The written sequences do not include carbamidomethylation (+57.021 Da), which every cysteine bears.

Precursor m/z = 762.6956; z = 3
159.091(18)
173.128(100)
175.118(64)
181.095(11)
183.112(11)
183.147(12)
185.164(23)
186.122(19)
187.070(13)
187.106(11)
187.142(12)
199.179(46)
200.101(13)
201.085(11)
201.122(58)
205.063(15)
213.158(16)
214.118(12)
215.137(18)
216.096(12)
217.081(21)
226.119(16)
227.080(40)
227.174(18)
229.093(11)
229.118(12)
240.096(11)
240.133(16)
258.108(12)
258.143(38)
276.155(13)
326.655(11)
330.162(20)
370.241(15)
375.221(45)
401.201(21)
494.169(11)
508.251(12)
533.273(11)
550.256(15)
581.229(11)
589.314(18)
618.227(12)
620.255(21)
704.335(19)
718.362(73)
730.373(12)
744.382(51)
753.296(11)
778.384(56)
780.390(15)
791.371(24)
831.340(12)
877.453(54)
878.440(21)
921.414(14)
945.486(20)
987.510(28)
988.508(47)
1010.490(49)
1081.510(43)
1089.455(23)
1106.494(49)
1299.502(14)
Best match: KIQCTFVM(ox)GVNNSSDDVVEK (99%)
Mods: oxidation on M8 | Elemental formula: C95H156N26O35S2 | Monoisotopic mass: 2285.0668 Da | Error: -0.8 ppm | Bonds covered: 10 of 19 | From protein: Translation elongation factor EF1B beta/delta subunit guanine nucleotide exchange domain-containing protein (PTTT1_LOCUS23195, A0A8J9X2J4) | Taxon: Phaeodactylum tricornutum | Precursor neutral mass: 2285.065 Da | Stretches of unproven order: K1-Q3, C4-F6, M8-G9, N11-S13, D16-V17, E19-K20
Peak assignments:
258.14: y2-H2O
276.16: y2
370.24: b3
375.22: y3
589.31: y5
704.34: y6
778.38: b6
791.37: y7
877.45: b7
1081.51: b9
1089.46: y10-NH3
1106.49: y10

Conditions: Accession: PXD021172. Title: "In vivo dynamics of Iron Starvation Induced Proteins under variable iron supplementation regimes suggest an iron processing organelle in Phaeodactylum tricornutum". Derived from Phaeodactylum tricornutum. Conditions of this sample: material: cells. Enzyme used for proteolysis: trypsin. These spectra were measured on Q Exactive Plus.